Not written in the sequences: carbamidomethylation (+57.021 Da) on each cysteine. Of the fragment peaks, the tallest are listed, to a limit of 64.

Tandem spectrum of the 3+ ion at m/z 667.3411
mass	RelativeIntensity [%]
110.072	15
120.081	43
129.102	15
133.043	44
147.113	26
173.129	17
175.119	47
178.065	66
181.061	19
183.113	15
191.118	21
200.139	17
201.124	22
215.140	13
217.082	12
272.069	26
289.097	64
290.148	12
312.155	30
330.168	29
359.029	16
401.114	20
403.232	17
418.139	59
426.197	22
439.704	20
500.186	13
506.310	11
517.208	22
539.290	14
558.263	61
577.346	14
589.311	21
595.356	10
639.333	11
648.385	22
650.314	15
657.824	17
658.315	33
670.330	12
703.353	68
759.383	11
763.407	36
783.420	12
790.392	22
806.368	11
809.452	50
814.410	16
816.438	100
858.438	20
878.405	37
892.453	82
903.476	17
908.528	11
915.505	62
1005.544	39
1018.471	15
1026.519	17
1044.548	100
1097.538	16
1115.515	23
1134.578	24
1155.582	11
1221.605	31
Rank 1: TGLHFNINEAIEQGTIDK
Est. probability: 90%
Modified residues: none | Formula: C87H138N24O30 | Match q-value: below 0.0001 | Species: Homo sapiens | Measured neutral mass: 1999.001 Da | Stretches of unproven order: T1-N6, N8-E9, E12-D17
Peaks accounted for: [(110.07, "H immonium"), (120.08, "F immonium"), (129.10, "y1-H2O"), (147.11, "y1"), (670.33, "b6"), (783.42, "b7"), (790.39, "y7"), (903.48, "y8"), (1026.52, "b9"), (1097.54, "b10")]
Probable co-eluting peptide: CQEVINWLDR, charge 2, m/z 666.82; its peaks: y1 175.12, b2 289.10, y2 290.15, y3 403.23, b3 418.14, b4 517.21, y4 589.31, y5 703.35, y6 816.44, y7 915.51, y8 1044.55

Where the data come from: The specimen is from Homo sapiens. The sample: material: skin. The digesting enzyme was trypsin. Acquired on Orbitrap Exploris 480 with HCD.